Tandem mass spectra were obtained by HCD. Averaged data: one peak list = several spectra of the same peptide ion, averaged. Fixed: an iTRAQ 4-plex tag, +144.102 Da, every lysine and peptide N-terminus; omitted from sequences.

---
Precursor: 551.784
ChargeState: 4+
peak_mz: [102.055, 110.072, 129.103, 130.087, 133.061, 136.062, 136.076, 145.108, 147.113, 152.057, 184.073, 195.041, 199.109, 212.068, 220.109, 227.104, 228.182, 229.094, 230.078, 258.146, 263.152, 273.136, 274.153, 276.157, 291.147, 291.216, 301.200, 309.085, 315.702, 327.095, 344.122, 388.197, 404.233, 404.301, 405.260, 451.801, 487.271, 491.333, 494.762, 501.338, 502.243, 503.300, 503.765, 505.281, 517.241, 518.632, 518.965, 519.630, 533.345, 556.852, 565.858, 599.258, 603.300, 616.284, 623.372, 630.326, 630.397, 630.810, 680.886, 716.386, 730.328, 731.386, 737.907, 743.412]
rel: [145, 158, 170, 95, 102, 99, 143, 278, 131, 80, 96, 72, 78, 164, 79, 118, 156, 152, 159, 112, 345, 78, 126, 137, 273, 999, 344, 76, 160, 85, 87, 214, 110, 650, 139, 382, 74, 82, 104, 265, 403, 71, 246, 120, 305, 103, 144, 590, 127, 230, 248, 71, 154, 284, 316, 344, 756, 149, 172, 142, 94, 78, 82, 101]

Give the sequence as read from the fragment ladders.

The neutral mass calculated from the precursor m/z 551.784 and charge 4+ is 2203.107 Da.

y ladder from the C-terminus, baseline water + proton = 19.018:
y1 291.216: +272.198 = K(+144.10)
y2 404.301: +113.085 = L/I
y3 533.345: +129.044 = E
y4 630.397: +97.052 = P
From: last y ion; to: whole peptide (MH+); difference: 1573.72 = an unread stretch

b fragments, read from the N-terminus, starting with one proton (1.007):
b1 274.153: +273.146 = E with the terminal +144.10
b2 388.197: +114.044 = N
b3 502.243: +114.046 = N
b4 616.284: +114.041 = N
b5 730.328: +114.044 = N

b 730.328 plus y 630.397 differs from the neutral mass plus two protons by 844.40 = an unread stretch

Putting the steps together: ENNNN{844.40}PELK. This is not a full sequence. L = Leu or Ile.

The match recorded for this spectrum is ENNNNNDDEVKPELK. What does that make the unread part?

844.40 Da is NDDEVK[iTRAQ4plex], whose residues add up to 844.405.
Whole peptide: calculated 2203.108 Da, measured 2203.107.

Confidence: firm
Peak labels: imm E at 102.06, whole tag at 145.11, PE-CO internal at 199.11, PE internal at 227.10, NN internal at 229.09, ND internal at 230.08, b1 at 274.15, y1 at 291.22, y4++ at 315.70, NND internal at 344.12, b2 at 388.20, y2 at 404.30, y5++ at 451.80, y6++ at 501.34, b3 at 502.24, y3 at 533.35, y7-H2O++ at 556.85, y7++ at 565.86, b4-NH3 at 599.26, b4 at 616.28, y8++ at 623.37, y4 at 630.40, y9++ at 680.89, b5 at 730.33, y10++ at 737.91